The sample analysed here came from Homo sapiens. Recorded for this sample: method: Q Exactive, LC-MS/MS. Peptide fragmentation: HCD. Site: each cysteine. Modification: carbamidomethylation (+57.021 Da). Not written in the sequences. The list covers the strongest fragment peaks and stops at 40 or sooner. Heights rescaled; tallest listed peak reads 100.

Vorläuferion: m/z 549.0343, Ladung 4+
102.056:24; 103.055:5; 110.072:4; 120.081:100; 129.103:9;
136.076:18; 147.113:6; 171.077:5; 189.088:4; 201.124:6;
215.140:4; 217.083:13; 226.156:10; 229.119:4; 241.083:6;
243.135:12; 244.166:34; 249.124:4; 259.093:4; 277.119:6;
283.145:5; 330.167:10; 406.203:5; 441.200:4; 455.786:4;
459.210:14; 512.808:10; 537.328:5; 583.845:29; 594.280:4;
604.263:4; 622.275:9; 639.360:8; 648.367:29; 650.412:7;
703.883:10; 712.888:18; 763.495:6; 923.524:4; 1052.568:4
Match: TDLEYFEEAANFLLRHPK, probability 99%
Calculated mass: 2192.0902 Da; Error: +8.1 ppm; Bond coverage: 14 of 17; Order not shown by the fragments: T1-D2, R15-H16
Peaks accounted for: immonium E 102.06 | immonium H 110.07 | immonium F 120.08 | y_1-H2O 129.10 | immonium Y 136.08 | y_1 147.11 | a_2 189.09 | internal DL-CO 201.12 | internal LE-CO 215.14 | b_2 217.08 | y_2-H2O 226.16 | internal DL 229.12 | internal EE-H2O 241.08 | internal LE 243.14 | y_2 244.17 | internal FE-CO 249.12 | internal EE 259.09 | internal FE 277.12 | b_3 330.17 | b_4-H2O 441.20 | y_7²⁺ 455.79 | b_4 459.21 | y_8²⁺ 512.81 | y_4 537.33 | y_10²⁺ 583.85 | a_5 594.28 | b_5-H2O 604.26 | b_5 622.28 | y_11-H2O²⁺ 639.36 | y_11²⁺ 648.37 | y_5 650.41 | y_12-H2O²⁺ 703.88 | y_12²⁺ 712.89 | y_6 763.50